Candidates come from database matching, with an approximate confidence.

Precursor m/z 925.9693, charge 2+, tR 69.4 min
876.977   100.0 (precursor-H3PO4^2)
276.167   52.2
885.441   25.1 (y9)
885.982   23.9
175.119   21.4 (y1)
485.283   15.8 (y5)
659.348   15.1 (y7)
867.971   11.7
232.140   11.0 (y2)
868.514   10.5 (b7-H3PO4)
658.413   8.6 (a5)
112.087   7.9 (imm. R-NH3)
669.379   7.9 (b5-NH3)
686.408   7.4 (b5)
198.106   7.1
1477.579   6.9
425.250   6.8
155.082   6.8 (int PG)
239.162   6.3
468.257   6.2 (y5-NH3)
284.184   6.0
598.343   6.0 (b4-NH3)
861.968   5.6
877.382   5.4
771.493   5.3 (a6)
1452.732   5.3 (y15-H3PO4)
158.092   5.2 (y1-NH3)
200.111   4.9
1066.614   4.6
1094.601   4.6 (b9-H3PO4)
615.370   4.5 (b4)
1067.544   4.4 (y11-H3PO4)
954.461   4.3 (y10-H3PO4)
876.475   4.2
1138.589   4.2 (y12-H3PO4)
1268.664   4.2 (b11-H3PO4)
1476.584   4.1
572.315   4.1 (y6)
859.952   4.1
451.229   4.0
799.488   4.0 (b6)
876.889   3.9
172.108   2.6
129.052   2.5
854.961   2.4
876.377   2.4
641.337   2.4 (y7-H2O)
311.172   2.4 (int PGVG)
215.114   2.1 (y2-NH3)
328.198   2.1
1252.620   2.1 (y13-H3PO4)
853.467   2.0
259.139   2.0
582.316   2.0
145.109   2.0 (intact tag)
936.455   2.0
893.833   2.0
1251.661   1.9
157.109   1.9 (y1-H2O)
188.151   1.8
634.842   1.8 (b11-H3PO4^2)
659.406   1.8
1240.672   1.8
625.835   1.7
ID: [iTRAQ4plex]-RVTNAIS[Phospho]PESSPGVGR
Probability correct: 99%
Other possibilities: -
Theoretical neutral mass: 1849.9169 Da | Precursor error: +3.8 ppm | Matched intensity: 62% | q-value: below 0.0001 | Precursor neutral mass: 1849.924 Da | Residues the ladder does not order: R1-N4, P8-E9, P12-V14

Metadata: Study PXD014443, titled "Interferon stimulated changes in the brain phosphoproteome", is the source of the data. The biological source of the sample is Mus musculus. The sample: material: primary astrocytes; extract: singly phosphorylated peptides; fraction: 2. Proteolysis was carried out with trypsin. Instrument | Q Exactive.